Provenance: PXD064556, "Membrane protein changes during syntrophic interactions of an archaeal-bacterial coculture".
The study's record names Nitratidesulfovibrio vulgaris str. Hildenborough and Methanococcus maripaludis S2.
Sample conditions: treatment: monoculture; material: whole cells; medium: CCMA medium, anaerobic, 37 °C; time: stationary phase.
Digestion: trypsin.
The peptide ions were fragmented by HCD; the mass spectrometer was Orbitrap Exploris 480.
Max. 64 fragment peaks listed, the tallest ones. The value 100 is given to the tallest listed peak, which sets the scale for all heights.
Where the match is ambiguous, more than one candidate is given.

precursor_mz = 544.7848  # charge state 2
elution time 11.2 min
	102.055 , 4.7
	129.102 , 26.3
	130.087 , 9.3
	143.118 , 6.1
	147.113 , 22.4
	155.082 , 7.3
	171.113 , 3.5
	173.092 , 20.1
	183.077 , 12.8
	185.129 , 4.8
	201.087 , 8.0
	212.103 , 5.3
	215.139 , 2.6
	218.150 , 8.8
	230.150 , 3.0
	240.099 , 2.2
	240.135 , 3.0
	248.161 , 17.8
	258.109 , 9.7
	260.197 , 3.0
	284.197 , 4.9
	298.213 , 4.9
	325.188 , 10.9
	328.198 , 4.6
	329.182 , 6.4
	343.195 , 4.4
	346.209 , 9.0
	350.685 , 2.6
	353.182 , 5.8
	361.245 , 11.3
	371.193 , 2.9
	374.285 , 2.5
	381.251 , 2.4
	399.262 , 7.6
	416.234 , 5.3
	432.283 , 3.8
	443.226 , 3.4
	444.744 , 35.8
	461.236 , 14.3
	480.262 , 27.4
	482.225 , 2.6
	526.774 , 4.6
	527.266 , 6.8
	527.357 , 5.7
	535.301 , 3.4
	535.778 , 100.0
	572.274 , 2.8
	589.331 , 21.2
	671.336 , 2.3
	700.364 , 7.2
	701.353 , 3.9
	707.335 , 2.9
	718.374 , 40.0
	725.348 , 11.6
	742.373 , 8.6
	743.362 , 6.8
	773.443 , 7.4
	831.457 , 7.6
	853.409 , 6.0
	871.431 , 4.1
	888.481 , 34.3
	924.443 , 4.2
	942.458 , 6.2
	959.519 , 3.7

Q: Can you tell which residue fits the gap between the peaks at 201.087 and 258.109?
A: Gap 57.022: glycine (G), residue mass 57.021.

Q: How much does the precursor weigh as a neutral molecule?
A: Computed: 1087.555 Da. Method: (m/z − 1.00728) × 2.

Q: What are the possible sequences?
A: {"EAGLEKDQAK": "99%"}

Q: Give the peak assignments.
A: 102.055 = a1, 129.102 = y1-18, 130.087 = y1-17, 143.118 = int(GL-28), 147.113 = y1, 171.113 = int(GL), 173.092 = a2, 183.077 = b2-18, 201.087 = b2, 218.150 = y2, 240.099 = b3-18, 258.109 = b3, 328.198 = y3-18, 329.182 = y3-17, 346.209 = y3, 350.685 = y6-18^2+, 353.182 = b4-18, 371.193 = b4, 416.234 = y7^2+, 443.226 = y4-18, 444.744 = y8^2+, 461.236 = y4, 480.262 = y9^2+, 482.225 = b5-18, 535.778 = prec-18^2+, 589.331 = y5, 700.364 = y6-18, 701.353 = y6-17, 718.374 = y6, 725.348 = b7-18, 743.362 = b7, 831.457 = y7, 853.409 = b8-18, 888.481 = y8, 924.443 = b9-18, 942.458 = b9, 959.519 = y9

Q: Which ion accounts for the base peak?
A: Ion: prec-18^2+. m/z: 535.778. Corresponds to the whole peptide after loss of water.

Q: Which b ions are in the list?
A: b2, b3, b4, b7 and b9.

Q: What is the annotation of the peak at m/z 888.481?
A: The peak at m/z 888.481 is y8: the last 8 residues (GLEKDQAK), charge 1+.

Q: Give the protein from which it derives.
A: Elongation factor 2 (fusA, Q6LXI2, Methanococcus maripaludis), residues 530 to 539.